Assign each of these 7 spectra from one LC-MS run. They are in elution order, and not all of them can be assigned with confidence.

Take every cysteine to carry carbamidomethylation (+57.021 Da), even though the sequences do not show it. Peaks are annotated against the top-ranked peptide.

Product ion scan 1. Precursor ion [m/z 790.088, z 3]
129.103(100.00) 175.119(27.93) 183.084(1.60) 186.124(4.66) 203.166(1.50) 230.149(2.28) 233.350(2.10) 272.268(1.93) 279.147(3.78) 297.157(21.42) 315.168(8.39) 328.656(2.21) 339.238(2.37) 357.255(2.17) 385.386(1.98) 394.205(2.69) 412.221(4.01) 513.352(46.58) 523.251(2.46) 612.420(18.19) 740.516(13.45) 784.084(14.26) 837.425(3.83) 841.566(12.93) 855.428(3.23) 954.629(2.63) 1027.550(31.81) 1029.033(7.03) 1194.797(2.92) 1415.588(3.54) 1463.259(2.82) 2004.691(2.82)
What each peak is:
ion	m/z
y4	513.352
y20²⁺	1027.550
y1	175.119
b3-H2O	297.157
y5	612.420
parent-H2O³⁺	784.084
y6	740.516
y7	841.566
b3	315.168
internal-GK	186.124
b4	412.221
b9	855.428
b4-H2O	394.205
internal-PLK	339.238
internal-TK	230.149
Proposed peptides:
1. EGKPGGTVESGNGEDLTKVPLKR (0.90)

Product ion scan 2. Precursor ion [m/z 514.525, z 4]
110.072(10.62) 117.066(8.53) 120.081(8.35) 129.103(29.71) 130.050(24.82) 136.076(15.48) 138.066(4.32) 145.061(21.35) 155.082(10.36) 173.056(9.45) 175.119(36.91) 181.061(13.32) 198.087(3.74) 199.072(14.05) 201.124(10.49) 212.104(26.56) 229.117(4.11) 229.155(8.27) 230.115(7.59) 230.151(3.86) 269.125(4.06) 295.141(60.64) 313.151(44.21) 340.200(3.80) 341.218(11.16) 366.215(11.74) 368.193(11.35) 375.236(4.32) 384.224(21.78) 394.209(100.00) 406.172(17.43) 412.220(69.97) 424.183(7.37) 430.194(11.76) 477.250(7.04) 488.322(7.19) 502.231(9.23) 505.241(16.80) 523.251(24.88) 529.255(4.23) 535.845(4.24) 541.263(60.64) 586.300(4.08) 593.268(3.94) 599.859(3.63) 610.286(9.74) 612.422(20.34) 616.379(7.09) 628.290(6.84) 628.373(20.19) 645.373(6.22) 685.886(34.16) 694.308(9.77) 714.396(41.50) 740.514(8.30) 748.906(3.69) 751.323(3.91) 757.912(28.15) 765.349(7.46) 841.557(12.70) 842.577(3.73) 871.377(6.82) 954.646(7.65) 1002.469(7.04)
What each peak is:
ion	m/z
b5-H2O	394.209
b5	412.220
b4-H2O	295.141
b6	541.263
b4	313.151
y13²⁺	714.396
y1	175.119
y12²⁺	685.886
y14²⁺	757.912
b3	212.104
b6-H2O	523.251
a5	384.224
internal-SG	145.061
y5	612.422
y11²⁺	628.373
y7	841.557
internal-TV	201.124
b2	155.082
b7-H2O	610.286
internal-GN[Deamidated]	173.056
internal-SG-CO	117.066
y6	740.514
y8	954.646
b7	628.290
internal-VE	229.117
internal-TK	230.151
y14-H2O²⁺	748.906
y10²⁺	599.859
Proposed peptides:
1. PGGTVESGN[Deamidated]GEDLTKVPLKR (0.99)

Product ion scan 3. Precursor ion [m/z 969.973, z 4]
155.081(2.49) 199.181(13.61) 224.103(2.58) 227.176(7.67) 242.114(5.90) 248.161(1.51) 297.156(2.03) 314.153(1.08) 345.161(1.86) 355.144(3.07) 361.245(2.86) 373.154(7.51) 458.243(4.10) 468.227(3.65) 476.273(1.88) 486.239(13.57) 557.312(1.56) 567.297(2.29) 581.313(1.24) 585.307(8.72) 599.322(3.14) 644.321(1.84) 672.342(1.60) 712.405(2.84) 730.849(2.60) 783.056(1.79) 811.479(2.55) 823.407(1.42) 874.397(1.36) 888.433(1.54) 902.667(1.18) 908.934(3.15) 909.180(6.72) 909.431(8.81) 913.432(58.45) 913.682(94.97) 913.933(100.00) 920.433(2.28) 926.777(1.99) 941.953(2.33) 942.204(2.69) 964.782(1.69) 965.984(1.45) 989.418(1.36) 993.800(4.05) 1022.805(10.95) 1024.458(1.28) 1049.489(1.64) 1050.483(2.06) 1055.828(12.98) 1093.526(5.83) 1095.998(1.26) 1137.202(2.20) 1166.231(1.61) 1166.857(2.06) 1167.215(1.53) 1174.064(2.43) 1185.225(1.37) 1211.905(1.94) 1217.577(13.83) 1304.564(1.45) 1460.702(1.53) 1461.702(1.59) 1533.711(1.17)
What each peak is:
ion	m/z
y36⁴⁺ 2nd isotope	913.933
y36⁴⁺ isotope	913.682
y36⁴⁺	913.432
y36³⁺	1217.577
a2	199.181
internal-PGSMI	486.239
y31³⁺	1055.828
y30³⁺	1022.805
internal-PGSMIV	585.307
b2	227.176
internal-PGSM	373.154
internal-PGS	242.114
y32³⁺	1093.526
y29³⁺	993.800
b6	599.322
y3	361.245
b7	712.405
y15²⁺	730.849
internal-PGS-H2O	224.103
b8	811.479
y23²⁺	1174.064
y9	920.433
y33³⁺	1137.202
y4	476.273
y19³⁺	644.321
y23³⁺	783.056
y28³⁺	964.782
y10	1049.489
y34³⁺	1166.231
y15 isotope	1461.702
y15	1460.702
y2	248.161
y19²⁺	965.984
y17²⁺	823.407
y35³⁺	1185.225
b6-H2O	581.313
y30²⁺	1533.711
Proposed peptides:
1. ILPGSMIVSSDDTVDSTIDREGKPGGTVESGNGEDLTK (0.90)

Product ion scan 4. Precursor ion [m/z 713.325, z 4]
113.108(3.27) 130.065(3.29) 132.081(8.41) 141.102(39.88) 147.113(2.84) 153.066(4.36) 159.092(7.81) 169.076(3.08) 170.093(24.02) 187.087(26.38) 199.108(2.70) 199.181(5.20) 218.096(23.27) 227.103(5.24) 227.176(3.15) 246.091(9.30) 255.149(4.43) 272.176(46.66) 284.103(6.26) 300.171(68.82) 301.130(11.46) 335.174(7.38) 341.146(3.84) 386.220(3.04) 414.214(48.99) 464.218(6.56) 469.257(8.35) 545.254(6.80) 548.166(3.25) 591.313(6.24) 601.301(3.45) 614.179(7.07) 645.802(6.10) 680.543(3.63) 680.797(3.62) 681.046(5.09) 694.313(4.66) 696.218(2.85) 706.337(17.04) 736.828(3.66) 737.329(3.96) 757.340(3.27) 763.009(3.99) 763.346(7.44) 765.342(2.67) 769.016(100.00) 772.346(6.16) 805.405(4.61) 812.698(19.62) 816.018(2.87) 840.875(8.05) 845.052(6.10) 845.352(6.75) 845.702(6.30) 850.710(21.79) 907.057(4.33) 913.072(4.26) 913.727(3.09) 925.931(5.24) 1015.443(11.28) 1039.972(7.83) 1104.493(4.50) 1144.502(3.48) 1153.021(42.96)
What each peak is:
ion	m/z
y20³⁺	769.016
b2	300.171
b3	414.214
a2	272.176
y20²⁺	1153.021
internal-NM-CO	218.096
y22³⁺	850.710
y21³⁺	812.698
internal-WN	301.130
y9	1015.443
internal-NM	246.091
y14²⁺	840.875
y18²⁺	1039.972
immonium W	159.092
y13-H2O²⁺	763.346
y3	335.174
b4	545.254
y4	464.218
y13²⁺	772.346
internal-PE	227.103
y16²⁺	925.931
y6	694.313
y19²⁺	1104.493
y12²⁺ isotope	737.329
internal-PEN	341.146
y12²⁺	736.828
y20-NH3²⁺	1144.502
a3	386.220
y1	147.113
internal-PE-CO	199.108
y7	765.342
Proposed peptides:
1. LWNMPENNGLHARWDYSATEEGMK picked at isotope +1 (0.90)

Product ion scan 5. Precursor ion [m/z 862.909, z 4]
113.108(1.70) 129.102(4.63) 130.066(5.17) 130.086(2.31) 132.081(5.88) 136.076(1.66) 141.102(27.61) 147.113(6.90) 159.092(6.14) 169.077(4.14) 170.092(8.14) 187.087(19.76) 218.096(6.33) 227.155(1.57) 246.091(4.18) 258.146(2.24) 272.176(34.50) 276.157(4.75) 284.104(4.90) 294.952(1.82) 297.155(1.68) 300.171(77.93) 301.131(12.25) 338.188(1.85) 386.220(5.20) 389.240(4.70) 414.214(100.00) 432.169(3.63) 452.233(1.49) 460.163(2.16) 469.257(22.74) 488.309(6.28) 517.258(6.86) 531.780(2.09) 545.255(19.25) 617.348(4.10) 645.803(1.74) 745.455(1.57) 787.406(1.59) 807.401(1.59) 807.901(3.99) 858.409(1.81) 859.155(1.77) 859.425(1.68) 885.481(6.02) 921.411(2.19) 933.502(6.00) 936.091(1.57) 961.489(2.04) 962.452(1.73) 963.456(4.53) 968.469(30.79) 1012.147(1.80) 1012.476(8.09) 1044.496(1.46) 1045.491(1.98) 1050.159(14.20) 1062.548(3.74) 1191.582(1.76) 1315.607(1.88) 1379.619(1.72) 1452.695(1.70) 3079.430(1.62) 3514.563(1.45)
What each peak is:
ion	m/z
b3	414.214
b2	300.171
a2	272.176
y25³⁺	968.469
b4	545.255
y27³⁺	1050.159
internal-WN	301.131
y26³⁺ isotope	1012.476
y1	147.113
a4	517.258
internal-NM-CO	218.096
y4	488.309
immonium W	159.092
y8	933.502
a3	386.220
y2-NH3²⁺	130.066
y2	276.157
y3	389.240
y1-H2O	129.102
internal-NM	246.091
y5	617.348
y14²⁺ isotope	807.901
y9	1062.548
internal-WNM	432.169
y1-NH3	130.086
y2-H2O	258.146
y9²⁺	531.780
parent-NH3⁴⁺	858.409
y26³⁺	1012.147
y10	1191.582
immonium Y	136.076
y14²⁺	807.401
y6	745.455
y24³⁺	936.091
Proposed peptides:
1. LWNMPENNGLHARWDYSATEEGMKEVLEK picked at isotope +1 (0.75)
2. LWNMPENN[Deamidated]GLHARWDYSATEEGMKEVLEK (0.15)
The extra dalton could be deamidation or an isotope peak.

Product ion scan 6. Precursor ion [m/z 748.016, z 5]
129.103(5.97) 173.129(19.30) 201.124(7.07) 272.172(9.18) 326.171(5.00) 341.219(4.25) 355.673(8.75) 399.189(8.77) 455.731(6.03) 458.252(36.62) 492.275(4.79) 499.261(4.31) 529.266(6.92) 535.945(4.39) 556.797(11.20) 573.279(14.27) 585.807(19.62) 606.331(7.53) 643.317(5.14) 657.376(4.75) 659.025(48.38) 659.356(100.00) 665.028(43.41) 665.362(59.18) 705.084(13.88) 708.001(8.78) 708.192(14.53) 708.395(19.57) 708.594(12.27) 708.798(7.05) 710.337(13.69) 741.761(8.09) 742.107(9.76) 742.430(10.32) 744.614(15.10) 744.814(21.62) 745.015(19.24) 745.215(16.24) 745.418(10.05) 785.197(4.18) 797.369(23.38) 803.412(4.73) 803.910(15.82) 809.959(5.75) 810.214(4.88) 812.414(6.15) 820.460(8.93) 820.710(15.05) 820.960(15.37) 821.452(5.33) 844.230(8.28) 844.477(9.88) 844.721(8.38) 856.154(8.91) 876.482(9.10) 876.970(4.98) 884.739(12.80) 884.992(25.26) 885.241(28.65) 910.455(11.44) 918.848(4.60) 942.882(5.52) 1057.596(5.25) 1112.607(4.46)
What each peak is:
ion	m/z
y16³⁺ isotope	665.362
y16³⁺	665.028
y3	458.252
y6	797.369
parent-NH3⁵⁺ isotope	744.814
y9²⁺	585.807
a2	173.129
parent-NH3⁵⁺ 2nd isotope	745.015
parent-NH3⁵⁺ 3rd isotope	745.215
y13-NH3²⁺	803.910
parent-NH3⁵⁺	744.614
y4	573.279
b17³⁺	705.084
y5	710.337
y7	910.455
b9²⁺	556.797
y18³⁺	745.418
y2	272.172
b21³⁺	856.154
y6²⁺	399.189
y5²⁺	355.673
b10²⁺	606.331
b2	201.124
y8²⁺	529.266
y13²⁺	812.414
y7²⁺	455.731
b23³⁺	942.882
y10²⁺	643.317
internal-PID	326.171
b8²⁺	492.275
y13-H2O²⁺	803.412
y12³⁺	499.261
Proposed peptides:
1. SIYHVRNIEVYKLKQLKQPIDIFLSHDWPR (0.99)

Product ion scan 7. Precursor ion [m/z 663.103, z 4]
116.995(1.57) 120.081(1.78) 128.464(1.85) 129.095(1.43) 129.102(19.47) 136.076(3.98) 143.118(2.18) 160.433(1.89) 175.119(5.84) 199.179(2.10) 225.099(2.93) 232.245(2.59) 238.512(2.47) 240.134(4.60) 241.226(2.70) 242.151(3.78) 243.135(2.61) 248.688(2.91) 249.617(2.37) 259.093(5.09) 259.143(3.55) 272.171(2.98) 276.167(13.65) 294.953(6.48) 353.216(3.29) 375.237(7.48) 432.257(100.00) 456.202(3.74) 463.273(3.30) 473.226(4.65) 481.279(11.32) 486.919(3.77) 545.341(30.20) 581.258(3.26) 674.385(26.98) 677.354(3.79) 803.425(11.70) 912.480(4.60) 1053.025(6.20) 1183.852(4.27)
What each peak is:
ion	m/z
y4	432.257
y5	545.341
y6	674.385
y2	276.167
y7	803.425
y3	375.237
b18²⁺	1053.025
y1	175.119
internal-EE	259.093
b2-H2O	240.134
b8	912.480
internal-QL	242.151
y2-NH3	259.143
b3-H2O	353.216
internal-SH	225.099
internal-LE	243.135
Proposed peptides:
1. EKINGEQLLQISHQDLEELGVTR (0.90)

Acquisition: Organism of origin: Homo sapiens. The protease here was trypsin. Fragmentation | HCD.